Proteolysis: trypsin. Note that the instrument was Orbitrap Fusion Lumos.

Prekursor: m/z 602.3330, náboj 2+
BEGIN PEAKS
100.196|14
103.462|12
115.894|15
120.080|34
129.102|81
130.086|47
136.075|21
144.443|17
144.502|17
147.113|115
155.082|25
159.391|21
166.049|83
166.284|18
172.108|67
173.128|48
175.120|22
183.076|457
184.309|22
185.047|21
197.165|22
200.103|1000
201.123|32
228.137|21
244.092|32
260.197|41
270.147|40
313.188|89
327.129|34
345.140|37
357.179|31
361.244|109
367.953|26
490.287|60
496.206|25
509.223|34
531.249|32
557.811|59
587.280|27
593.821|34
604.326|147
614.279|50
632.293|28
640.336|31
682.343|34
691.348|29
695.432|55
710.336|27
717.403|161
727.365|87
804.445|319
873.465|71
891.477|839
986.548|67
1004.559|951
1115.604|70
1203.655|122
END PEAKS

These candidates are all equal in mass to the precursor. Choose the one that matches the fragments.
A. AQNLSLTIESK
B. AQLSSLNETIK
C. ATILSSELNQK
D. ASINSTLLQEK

B

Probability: 0.99
Assignments:
  147.113 y1 +K
  260.197 y2 +I
  361.244 y3 +T
  490.287 y4 +E
  604.326 y5 +N
  717.403 y6 +L
  804.445 y7 +S
  891.477 y8 +S
  1004.559 y9 +L
  200.103 b2 +AQ
  313.188 b3 +L
  129.102 y1-H2O
  130.086 y1-NH3
  873.465 y8-H2O
  986.548 y9-H2O
  1115.604 y10-NH3
  557.811 y10-H2O^2
  183.076 b2-NH3
  172.108 a2
  593.821 parent-NH3^2
  1203.655 parent
  173.128 LS-CO internal
  201.123 LS internal
  244.092 NE internal
  327.129 NET-H2O internal
  345.140 NET internal
  357.179 LNE internal